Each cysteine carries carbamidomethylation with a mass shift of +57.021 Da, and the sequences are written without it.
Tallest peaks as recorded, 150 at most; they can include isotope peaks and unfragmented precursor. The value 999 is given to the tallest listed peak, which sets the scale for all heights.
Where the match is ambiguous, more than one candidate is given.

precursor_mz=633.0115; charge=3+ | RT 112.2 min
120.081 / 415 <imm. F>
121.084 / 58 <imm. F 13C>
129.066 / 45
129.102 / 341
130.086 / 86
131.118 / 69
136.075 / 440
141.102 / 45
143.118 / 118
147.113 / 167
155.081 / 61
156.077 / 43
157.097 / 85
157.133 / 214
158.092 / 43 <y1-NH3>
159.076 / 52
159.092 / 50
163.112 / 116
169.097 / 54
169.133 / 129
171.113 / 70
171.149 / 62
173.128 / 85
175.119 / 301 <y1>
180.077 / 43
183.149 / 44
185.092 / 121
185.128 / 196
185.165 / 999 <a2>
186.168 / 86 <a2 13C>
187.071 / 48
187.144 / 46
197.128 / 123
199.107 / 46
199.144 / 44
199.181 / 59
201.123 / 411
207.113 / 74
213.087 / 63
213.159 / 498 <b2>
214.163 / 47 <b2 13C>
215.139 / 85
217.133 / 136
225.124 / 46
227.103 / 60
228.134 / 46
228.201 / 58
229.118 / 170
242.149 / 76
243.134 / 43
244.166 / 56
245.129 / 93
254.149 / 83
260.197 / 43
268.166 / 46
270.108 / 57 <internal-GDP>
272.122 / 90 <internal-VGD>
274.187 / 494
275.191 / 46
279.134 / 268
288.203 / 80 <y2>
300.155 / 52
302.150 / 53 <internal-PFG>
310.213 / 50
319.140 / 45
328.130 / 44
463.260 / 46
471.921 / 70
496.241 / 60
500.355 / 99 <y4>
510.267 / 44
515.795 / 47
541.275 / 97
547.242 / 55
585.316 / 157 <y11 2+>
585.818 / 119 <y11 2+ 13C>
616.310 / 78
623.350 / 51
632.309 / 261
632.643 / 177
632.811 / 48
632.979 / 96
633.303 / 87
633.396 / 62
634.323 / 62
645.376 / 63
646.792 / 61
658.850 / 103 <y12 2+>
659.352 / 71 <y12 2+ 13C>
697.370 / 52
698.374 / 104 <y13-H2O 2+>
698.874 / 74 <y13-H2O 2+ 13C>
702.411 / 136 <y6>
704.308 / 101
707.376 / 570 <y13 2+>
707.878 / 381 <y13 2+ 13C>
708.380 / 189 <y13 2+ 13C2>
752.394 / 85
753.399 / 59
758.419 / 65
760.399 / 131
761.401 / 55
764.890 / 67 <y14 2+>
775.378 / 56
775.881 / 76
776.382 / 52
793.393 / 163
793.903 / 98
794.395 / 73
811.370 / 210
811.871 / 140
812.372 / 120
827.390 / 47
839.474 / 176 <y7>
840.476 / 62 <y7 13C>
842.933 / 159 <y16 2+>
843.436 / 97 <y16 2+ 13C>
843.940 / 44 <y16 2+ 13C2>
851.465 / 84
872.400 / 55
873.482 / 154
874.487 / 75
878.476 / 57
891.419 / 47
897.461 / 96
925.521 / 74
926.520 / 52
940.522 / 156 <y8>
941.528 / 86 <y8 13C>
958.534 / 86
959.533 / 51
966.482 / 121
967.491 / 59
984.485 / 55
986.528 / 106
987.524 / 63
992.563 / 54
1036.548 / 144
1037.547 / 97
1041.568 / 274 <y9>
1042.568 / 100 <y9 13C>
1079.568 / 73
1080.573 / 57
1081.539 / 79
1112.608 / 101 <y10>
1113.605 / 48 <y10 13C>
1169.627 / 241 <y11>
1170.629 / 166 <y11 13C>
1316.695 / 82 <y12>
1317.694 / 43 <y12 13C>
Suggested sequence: LVVGDPFGATTHSDLVLR (confidence 99%)
Mods: none | Formula: C85H137N23O26 | Precursor mass error: +1.1 ppm | Share of listed intensity explained: 39% | Protein match: Diphthine methyl ester synthase (DPH5, Q9H2P9) | Protein positions: 80-97 | Termini: one end was not made by the enzyme | Residues whose order the peaks leave open: L1-V2, V3-G4, S13-D14, L15-V16

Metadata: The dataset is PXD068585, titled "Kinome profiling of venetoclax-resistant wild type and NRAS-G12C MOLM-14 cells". Biological source: Homo sapiens. The sample: strain: MOLM-14; material: cells; genotype: NRAS G12C; extract: multiplexed kinase inhibitor bead enrichment. Digestion was done with trypsin. MS2 spectra: HCD, acquired on Q Exactive HF.